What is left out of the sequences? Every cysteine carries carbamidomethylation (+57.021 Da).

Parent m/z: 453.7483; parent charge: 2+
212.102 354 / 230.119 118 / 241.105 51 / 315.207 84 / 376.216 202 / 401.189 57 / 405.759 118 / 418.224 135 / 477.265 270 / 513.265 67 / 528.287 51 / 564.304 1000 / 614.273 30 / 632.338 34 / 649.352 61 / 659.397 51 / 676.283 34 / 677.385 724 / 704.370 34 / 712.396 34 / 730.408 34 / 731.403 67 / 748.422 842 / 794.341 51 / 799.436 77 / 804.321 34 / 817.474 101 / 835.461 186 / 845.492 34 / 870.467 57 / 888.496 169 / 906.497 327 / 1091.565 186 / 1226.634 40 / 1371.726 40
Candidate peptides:
1. ASALSTTQK, 99%
Modifications: none
Chemical formula: C37H67N11O15
Precursor mass error: +0.3 ppm
Neutral mass: 905.482 Da
Order not shown by the fragments: T7-K9
Matched peaks:
376.216,y3 +TQK
477.265,y4 +T
564.304,y5 +S
677.385,y6 +L
748.422,y7 +A
835.461,y8 +S
418.224,y8++
730.408,y7-H2O
731.403,y7-NH3
212.102,b3-H2O
513.265,b6-H2O
906.497,precursor

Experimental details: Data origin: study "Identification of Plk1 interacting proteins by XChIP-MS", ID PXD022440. The sample was taken from Xenopus laevis. Experimental condition: material: chromatin immunoprecipitate from sperm nuclei replicated in egg extract; extract: formaldehyde cross-linked chromatin immunoprecipitation, in-gel tryptic digest. Enzymatic digestion was performed using trypsin. Note that the instrument was TripleTOF 4600.